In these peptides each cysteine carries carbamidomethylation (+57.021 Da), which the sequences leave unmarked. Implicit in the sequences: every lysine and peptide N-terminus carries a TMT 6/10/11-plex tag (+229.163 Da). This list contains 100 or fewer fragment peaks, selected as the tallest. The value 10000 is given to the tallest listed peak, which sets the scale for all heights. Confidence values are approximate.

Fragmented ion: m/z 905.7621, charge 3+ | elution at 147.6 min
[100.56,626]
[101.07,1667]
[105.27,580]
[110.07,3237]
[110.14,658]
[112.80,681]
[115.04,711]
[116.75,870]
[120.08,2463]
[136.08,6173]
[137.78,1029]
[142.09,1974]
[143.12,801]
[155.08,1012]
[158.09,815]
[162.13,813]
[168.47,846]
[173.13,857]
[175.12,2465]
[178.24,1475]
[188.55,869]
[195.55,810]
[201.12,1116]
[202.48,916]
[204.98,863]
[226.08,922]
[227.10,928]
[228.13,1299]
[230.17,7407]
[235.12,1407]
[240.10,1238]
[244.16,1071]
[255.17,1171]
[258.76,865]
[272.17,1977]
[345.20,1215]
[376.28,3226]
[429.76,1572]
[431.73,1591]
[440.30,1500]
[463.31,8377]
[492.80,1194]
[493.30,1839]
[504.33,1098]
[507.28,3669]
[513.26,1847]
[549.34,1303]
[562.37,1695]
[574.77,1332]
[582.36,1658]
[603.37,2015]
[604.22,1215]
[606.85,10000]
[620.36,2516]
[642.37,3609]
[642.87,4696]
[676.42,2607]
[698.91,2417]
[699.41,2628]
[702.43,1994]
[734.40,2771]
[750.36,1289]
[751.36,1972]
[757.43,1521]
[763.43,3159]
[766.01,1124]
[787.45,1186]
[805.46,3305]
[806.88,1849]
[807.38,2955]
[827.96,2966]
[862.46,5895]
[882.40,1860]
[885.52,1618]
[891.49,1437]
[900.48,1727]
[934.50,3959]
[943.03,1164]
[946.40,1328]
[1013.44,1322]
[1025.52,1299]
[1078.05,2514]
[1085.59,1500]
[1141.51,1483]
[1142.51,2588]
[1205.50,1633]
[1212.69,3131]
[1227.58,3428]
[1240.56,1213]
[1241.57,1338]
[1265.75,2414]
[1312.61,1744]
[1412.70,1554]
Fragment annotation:
  101.07 immonium Q
  110.07 immonium H
  136.08 immonium Y
  158.09 y(1)-NH3
  175.12 y(1)
  230.17 tag ion
  272.17 y(2)
  507.28 b(2)
  620.36 b(3)
  734.40 b(4)
  751.36 y(6)-CH4SO
  862.46 b(5)
  882.40 y(7)-CH4SO
  946.40 y(7)
  1013.44 y(8)-CH4SO
  1025.52 b(6)
  1141.51 y(9)-CH4SO
  1205.50 y(9)
  1227.58 b(8)
Putative peptide: NYINQYSDIAVQMMMHM[+15.9949]QPR (confidence 0.50); NYINQYSDIAVQMMM[+15.9949]HMQPR (confidence 0.25); NYINQYSDIAVQMM[+15.9949]MHMQPR (confidence 0.20)
Same sequence; the site is what is uncertain.
Organism: Felis catus
Precursor neutral mass: 2714.264 Da

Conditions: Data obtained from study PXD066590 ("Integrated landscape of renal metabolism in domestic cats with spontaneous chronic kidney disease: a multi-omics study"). The analysed material came from Felis catus. The sample: material: kidney cortex. Protein cleavage by trypsin. The data come from Orbitrap Fusion Lumos.